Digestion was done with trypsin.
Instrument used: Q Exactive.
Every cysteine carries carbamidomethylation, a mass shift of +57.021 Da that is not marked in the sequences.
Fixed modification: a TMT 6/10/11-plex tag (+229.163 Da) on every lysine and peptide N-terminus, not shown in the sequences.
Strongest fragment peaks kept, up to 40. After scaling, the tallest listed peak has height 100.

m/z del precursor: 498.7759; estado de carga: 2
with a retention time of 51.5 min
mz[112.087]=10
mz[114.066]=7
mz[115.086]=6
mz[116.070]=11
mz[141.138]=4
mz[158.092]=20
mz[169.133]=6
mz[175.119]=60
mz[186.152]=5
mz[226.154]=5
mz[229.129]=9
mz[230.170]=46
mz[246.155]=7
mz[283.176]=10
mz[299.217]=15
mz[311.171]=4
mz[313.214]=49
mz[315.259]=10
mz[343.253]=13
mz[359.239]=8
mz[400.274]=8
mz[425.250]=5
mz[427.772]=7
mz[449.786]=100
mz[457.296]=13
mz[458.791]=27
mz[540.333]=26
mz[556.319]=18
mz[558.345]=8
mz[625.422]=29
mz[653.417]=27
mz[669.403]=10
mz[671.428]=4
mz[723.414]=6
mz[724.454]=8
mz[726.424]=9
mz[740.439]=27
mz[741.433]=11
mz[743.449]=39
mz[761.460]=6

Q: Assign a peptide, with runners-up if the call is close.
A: LGGT[Phospho]LAR
Confidence: 0.99

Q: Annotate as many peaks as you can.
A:
* 112.087 = Imm-R-NH3
* 158.092 = y1-NH3
* 175.119 = y1
* 229.129 = y2-NH3
* 230.170 = cleaved tag
* 246.155 = y2
* 315.259 = a1
* 343.253 = b1
* 359.239 = y3
* 400.274 = b2
* 449.786 = precursor-H3PO4(2+)
* 457.296 = b3
* 540.333 = b4-H3PO4
* 556.319 = y6-H3PO4
* 653.417 = b5-H3PO4
* 724.454 = b6-H3PO4

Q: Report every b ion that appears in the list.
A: b1, b2 and b3.